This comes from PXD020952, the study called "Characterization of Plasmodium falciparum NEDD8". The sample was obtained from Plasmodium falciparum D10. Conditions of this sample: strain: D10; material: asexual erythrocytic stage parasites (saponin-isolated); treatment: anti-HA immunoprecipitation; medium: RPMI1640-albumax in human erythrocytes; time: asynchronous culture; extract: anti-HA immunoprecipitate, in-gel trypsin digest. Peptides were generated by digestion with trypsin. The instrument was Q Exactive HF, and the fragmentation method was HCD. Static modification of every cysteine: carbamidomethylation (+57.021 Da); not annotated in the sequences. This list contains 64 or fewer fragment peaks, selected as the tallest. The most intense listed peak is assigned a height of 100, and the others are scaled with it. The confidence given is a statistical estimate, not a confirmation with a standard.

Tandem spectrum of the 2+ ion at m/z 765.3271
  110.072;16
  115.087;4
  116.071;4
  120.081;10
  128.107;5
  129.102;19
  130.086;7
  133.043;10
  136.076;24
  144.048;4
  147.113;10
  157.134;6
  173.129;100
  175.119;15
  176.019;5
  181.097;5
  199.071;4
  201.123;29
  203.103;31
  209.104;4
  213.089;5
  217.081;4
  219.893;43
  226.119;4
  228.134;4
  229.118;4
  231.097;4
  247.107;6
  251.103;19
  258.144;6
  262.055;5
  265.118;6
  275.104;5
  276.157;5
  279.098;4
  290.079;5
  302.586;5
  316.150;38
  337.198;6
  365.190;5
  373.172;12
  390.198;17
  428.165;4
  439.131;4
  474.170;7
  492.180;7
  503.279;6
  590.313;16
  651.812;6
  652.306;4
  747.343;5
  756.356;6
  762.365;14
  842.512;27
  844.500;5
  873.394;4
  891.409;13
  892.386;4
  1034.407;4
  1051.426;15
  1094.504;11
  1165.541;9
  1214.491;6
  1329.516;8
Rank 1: SIDYCEGDSLNEK [confident]
PTMs: only the fixed ones; Chemical formula: C62H96N16O27S; Mass error: +2.9 ppm; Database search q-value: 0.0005; From protein: Inositol-3-phosphate synthase 1 (INO1, Q8I3Y8); Residues: 409-421; Precursor neutral mass: 1528.640 Da; Order not shown by the fragments: S1-I2, G7-D8
Fragment annotation:
147.113: y_1
276.157: y_2
390.198: y_3
503.279: y_4
590.313: y_5
762.365: y_7
891.409: y_8
1051.426: y_9
1214.491: y_10
1329.516: y_11
201.123: b_2
316.150: b_3
129.102: y_1-18
130.086: y_1-17
258.144: y_2-18
373.172: y_3-17
873.394: y_8-18
1034.407: y_9-17
173.129: a_2
228.134: int(LN)
229.118: int(ID)
251.103: int(DY-28)
279.098: int(DY)
290.079: int(CE)
439.131: int(DYC)
133.043: C(cam) immonium
136.076: Y immonium